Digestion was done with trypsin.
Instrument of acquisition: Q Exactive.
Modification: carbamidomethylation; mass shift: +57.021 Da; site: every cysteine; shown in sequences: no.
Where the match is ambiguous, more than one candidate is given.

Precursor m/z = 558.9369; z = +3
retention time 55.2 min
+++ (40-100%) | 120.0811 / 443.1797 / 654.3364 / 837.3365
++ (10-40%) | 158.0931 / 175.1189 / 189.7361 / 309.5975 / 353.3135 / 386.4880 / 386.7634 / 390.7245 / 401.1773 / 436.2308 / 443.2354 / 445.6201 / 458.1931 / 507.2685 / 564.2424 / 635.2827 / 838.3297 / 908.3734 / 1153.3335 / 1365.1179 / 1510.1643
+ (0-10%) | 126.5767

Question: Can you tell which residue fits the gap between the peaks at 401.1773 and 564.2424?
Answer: The observed gap, 163.0651, agrees with the residue mass of tyrosine (Y), 163.0633.

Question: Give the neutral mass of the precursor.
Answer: With 1.00728 as the proton mass, (m/z − 1.00728) × 3 = 1673.789 Da.

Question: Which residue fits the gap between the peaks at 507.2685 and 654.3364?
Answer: gap=147.0679; residue=phenylalanine (F); residue mass=147.0684

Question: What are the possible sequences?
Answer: REDYASDAIFANFR
Confidence in the match: confident
Runners-up: nothing close

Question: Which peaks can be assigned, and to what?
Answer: 120.0811 = F immonium | 158.0931 = y1-NH3 | 175.1189 = y1 | 401.1773 = b3 | 436.2308 = y3 | 507.2685 = y4 | 564.2424 = b4 | 635.2827 = b5 | 654.3364 = y5 | 837.3365 = b7 | 908.3734 = b8